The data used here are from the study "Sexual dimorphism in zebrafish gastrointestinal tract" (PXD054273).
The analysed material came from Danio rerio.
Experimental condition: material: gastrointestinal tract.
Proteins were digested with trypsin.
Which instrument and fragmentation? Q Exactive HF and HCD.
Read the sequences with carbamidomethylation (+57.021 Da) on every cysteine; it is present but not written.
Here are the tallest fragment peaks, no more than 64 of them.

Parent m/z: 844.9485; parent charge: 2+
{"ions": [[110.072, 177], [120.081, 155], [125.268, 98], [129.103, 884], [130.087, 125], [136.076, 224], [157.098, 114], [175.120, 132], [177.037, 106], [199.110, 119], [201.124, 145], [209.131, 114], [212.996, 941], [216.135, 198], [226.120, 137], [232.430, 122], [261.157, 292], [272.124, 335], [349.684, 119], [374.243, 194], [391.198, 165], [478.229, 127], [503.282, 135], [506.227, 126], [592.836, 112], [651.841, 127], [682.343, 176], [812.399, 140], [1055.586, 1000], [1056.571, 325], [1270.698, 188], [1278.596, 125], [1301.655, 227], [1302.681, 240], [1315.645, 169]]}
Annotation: 261.157 -> y2 +NK | 374.243 -> y3 +I | 503.282 -> y4 +E | 1055.586 -> y10 | 1270.698 -> y12 +SK | 157.098 -> b2 +GV | 272.124 -> b3 +D | 506.227 -> b5 +FS | 1315.645 -> b13 | 130.087 -> y1-NH3 | 129.103 -> a2 | 478.229 -> a5 | 216.135 -> int SK | 120.081 -> imm(F)
Putative peptide: GVDFSKPEIAAAEINK
Chance of being right: 0.99
Other possibilities: none
Mods: none | Chemical formula: C75H121N19O25 | Calculated monoisotopic mass: 1687.8781 Da | Explained intensity: 50% | Bonds covered: 8 of 15 | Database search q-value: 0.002 | Neutral mass: 1687.882 Da | Termini: one end was not made by the enzyme